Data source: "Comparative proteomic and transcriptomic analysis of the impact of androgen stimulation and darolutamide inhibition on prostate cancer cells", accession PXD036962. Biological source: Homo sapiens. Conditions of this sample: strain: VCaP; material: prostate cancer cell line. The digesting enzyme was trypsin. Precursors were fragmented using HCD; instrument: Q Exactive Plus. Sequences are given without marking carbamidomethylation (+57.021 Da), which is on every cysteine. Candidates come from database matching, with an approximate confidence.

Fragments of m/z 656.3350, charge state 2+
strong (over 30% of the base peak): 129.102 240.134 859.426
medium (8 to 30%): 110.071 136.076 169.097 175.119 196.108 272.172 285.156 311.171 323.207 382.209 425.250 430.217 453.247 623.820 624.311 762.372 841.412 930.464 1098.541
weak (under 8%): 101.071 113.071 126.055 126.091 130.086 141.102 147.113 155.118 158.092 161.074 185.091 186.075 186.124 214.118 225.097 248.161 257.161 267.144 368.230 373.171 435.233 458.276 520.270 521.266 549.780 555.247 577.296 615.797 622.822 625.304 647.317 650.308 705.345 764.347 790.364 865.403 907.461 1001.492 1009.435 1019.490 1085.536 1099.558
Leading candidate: (fo)-GKPAAPGGAGNTGTK - 85%; or something else - 15%
Error: -1.9 ppm
Share of listed intensity explained: 63%
Bonds covered: 10 of 14
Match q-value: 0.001
Protein: Cytoskeleton-associated protein 5 (CKAP5, Q14008)
Species: Homo sapiens
Order taken from the database: G1-K2, G8-A9, N11-G13
Peak labels: y(1) = 147.113 | y(2) = 248.161 | y(5) = 520.270 | y(6) = 577.296 | y(8) = 705.345 | y(9) = 762.372 | y(10) = 859.426 | y(10)^2+ = 430.217 | y(11) = 930.464 | y(12) = 1001.492 | y(13) = 1098.541 | y(13)^2+ = 549.780 | b(2) = 214.118 | b(3) = 311.171 | b(4) = 382.209 | b(5) = 453.247 | y(1)-H2O = 129.102 | y(1)-NH3 = 130.086 | y(10)-H2O = 841.412 | b(2)-H2O = 196.108 | b(5)-H2O = 435.233 | b(8)-NH3 = 647.317 | a(2) = 186.124 | a(5) = 425.250 | int(PA-CO) = 141.102 | int(PA) = 169.097 | int(PAA) = 240.134 | int(KPAA) = 368.230